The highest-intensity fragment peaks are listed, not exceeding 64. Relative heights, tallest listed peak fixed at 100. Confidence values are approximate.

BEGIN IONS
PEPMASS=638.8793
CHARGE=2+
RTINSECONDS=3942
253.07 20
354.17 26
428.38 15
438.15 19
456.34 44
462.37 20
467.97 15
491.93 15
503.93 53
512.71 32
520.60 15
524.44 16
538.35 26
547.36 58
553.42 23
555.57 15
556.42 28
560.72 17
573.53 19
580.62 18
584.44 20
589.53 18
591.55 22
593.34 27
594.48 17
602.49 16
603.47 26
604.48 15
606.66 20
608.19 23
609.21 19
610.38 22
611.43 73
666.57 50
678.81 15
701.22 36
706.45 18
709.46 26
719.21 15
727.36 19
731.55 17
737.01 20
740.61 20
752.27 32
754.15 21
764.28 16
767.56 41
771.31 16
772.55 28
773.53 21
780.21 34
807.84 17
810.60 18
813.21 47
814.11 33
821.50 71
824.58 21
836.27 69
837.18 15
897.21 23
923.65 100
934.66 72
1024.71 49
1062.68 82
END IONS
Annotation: b9 (923.65); y10 (1062.68); y6 (611.43); y9 (934.66); y8 (821.50); b6 (666.57); b10 (1024.71); b4 (456.34); b7 (767.56); y6-H2O (593.34); y3 (354.17); b5 (553.42); b8 (824.58); y2 (253.07); y7-H2O (706.45); a4 (428.38)
ID: TIKLPITGVTSF, 0.99
Modified residues: none
Precursor mass error: +0.2 ppm
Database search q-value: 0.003
Cleavage: one end was not made by the enzyme
Residues whose order the peaks leave open: T1-I2, S11-F12

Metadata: Digest: trypsin. Fragment tolerance: 0.5 m/z.